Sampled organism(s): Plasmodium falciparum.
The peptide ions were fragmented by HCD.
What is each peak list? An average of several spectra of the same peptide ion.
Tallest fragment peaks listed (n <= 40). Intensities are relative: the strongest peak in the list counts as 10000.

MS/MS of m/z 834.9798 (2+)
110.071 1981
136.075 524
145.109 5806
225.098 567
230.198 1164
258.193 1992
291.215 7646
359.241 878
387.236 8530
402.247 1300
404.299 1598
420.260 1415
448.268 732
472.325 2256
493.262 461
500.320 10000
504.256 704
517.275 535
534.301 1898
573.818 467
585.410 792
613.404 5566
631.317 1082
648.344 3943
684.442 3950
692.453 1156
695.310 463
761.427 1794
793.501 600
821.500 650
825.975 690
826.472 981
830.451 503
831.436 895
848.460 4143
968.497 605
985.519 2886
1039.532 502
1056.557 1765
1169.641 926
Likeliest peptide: (itraq4)-IEILAHSINNEK(itraq4)
ID confidence: 99%
Modified residues: an iTRAQ 4-plex tag on the N-terminus and an iTRAQ 4-plex tag on K12 | Chemical formula: C68[13C]6H125N19[15N]2O22 | Order taken from the database: none
Peak labels: 110.071 H immonium | 145.109 tag ion | 225.098 int(HS) | 230.198 a1 | 258.193 b1 | 291.215 y1 | 359.241 a2 | 387.236 b2 | 402.247 y2-H2O | 420.260 y2 | 472.325 a3 | 493.262 y7++ | 500.320 b3 | 517.275 y3-NH3 | 534.301 y3 | 585.410 a4 | 613.404 b4 | 631.317 y4-NH3 | 648.344 y4 | 684.442 b5 | 761.427 y5 | 793.501 a6 | 821.500 b6 | 825.975 precursor-H2O++ | 826.472 precursor-NH3++ | 830.451 y6-H2O | 831.436 y6-NH3 | 848.460 y6 | 968.497 y7-NH3 | 985.519 y7 | 1039.532 y8-NH3 | 1056.557 y8 | 1169.641 y9